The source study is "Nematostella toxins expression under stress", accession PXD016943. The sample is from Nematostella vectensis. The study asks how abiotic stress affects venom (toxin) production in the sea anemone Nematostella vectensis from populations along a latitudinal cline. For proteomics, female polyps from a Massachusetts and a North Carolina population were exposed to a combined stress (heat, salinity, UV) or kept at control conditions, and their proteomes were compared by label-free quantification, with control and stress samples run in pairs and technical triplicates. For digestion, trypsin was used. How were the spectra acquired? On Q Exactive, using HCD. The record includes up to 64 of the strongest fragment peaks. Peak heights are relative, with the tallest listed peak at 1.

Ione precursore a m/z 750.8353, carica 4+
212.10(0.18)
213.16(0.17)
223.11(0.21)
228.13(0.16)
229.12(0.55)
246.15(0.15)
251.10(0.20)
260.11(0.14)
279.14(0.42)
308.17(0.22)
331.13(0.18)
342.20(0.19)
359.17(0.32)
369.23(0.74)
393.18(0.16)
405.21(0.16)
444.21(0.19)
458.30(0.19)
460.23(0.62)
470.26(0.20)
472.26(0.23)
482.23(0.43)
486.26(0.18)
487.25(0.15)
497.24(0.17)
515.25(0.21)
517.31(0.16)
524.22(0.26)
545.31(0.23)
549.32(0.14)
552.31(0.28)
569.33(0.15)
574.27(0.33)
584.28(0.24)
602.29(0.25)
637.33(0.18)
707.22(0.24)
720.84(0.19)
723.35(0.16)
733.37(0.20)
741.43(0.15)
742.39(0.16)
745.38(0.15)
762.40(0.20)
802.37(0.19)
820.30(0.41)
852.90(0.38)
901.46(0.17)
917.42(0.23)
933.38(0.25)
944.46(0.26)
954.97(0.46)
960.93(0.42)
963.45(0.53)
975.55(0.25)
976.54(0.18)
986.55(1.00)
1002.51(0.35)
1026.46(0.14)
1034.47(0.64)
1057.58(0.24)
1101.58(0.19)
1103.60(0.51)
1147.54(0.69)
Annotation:
| m/z | ion |
|---|---|
| 720.84 | y11^2 |
| 802.37 | y12^2 +Y |
| 852.90 | y13^2 +T |
| 917.42 | y14^2 +E |
| 960.93 | y15^2 +S |
| 1034.47 | y16^2 +F |
| 1147.54 | y18^2 +LI |
| 707.22 | b6 |
| 820.30 | b7 +L |
| 933.38 | b8 +I |
| 497.24 | y7-18^2 |
| 393.18 | int. YTQ |
Likeliest peptide: C[+57.0215]AAC[+57.0215]DELIFSETYTQAEDRNWHQR
P(correct): 90%
Mods: carbamidomethylation on C1 and carbamidomethylation on C4
Monoisotopic mass: 2999.2927 Da
Precursor mass error: +6.5 ppm
Share of listed intensity explained: 22%
Cleavages seen: 8 of 23
Taxon: Nematostella vectensis
Neutral mass: 2999.312 Da